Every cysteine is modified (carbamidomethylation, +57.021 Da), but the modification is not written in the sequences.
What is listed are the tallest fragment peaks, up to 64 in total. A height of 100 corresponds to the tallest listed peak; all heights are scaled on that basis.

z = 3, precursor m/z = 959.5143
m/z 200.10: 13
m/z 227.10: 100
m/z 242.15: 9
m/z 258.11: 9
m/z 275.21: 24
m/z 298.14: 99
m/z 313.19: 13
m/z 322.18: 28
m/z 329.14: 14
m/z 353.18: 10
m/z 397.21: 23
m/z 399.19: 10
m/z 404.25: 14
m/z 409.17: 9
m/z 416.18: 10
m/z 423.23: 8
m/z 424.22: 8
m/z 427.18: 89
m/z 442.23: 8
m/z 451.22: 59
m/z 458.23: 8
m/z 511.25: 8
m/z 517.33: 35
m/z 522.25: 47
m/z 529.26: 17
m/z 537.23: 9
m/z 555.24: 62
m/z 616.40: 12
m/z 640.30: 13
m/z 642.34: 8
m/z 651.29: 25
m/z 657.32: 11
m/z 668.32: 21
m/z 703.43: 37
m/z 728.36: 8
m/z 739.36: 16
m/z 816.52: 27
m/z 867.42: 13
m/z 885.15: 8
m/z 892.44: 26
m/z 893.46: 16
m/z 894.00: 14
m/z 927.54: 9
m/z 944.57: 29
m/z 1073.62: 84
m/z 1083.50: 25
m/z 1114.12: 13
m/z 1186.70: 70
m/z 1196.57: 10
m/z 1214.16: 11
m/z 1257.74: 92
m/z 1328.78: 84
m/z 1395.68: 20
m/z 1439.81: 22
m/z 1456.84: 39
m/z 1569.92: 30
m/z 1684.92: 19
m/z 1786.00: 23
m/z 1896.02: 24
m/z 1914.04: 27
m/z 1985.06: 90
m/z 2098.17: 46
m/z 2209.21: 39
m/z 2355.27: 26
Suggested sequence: [Gln->pyro-Glu]-QLPEAEQLAQTDIQAAIEQLSVLEKK
Estimated probability: 99%
Theoretical neutral mass: 2875.5179 Da
Precursor mass error: +1.1 ppm
Share of listed intensity explained: 84%
Backbone bonds with an ion: 22 of 25
Protein's organism: Sordaria macrospora
Measured neutral mass: 2875.521 Da
Stretches of unproven order: Q1-P3
Peaks accounted for: y2 275.21 | y3 404.25 | y4 517.33 | y5 616.40 | y6 703.43 | y7 816.52 | y8 944.57 | y9 1073.62 | y10 1186.70 | y11 1257.74 | y12 1328.78 | y13 1456.84 | y14 1569.92 | y15 1684.92 | y16 1786.00 | y17 1914.04 | y18 1985.06 | y19 2098.17 | y21 2355.27 | b3 322.18 | b4 451.22 | b5 522.25 | b6 651.29 | b8 892.44 | y8-17 927.54 | y13-17 1439.81 | y17-18 1896.02 | y20-17 2209.21 | internal AQ 200.10 | internal PE 227.10 | internal QL 242.15 | internal EQ 258.11 | internal PEA 298.14 | internal QLA 313.19 | internal AEQ 329.14 | internal AQTD 416.18 | internal PEAE 427.18 | internal AEQL 442.23 | internal QTDI 458.23 | internal PEAEQ 555.24 | internal PEAEQL 668.32

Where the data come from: Organism: Sordaria macrospora. Experimental condition: strain: R19027 (wild type); genotype: wild type; genome: PRJNA391581; material: mycelium; time: 7 days; medium: BMM liquid medium; method: trypsin digestion, pH 8. Protease used: trypsin.